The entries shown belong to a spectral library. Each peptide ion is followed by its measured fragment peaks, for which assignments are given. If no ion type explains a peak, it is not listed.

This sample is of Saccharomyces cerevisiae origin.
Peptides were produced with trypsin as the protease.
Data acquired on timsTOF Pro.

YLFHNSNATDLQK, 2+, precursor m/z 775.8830
m=275.170 i=1 [y2],
m=388.253 i=1 [y3],
m=503.278 i=1 [y4],
m=533.288 i=1 [a4],
m=561.282 i=2 [b4],
m=564.269 i=2 [y10^2],
m=604.327 i=2 [y5],
m=694.348 i=3 [y12^2],
m=876.435 i=2 [y8],
m=947.443 i=1 [b8],
m=990.491 i=2 [y9],
m=1274.607 i=12 [y11],
m=1550.754 i=100 [parent]
Confidence: 0.99

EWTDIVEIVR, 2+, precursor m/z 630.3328
m=274.188 i=6 [y2],
m=288.133 i=20 [a2],
m=298.119 i=13 [b2-H2O],
m=316.128 i=16 [b2],
m=330.163 i=3 [internal-TDI],
m=387.272 i=14 [y3],
m=399.167 i=7 [b3-H2O],
m=429.232 i=4 [internal-TDIV],
m=463.764 i=2 [y8-H2O^2],
m=472.769 i=4 [y8^2],
m=514.194 i=28 [b4-H2O],
m=516.242 i=2 [internal-WTDI],
m=516.312 i=45 [y4],
m=532.201 i=9 [b4],
m=565.810 i=3 [y9^2],
m=566.312 i=4 [y9^2 iso1],
m=615.380 i=100 [y5],
m=617.286 i=8 [a5],
m=621.330 i=8 [parent-H2O^2],
m=627.275 i=26 [b5-H2O],
m=645.284 i=2 [b5],
m=726.345 i=4 [b6-H2O],
m=728.467 i=33 [y6],
m=843.492 i=38 [y7],
m=944.538 i=64 [y8]
Confidence: 0.99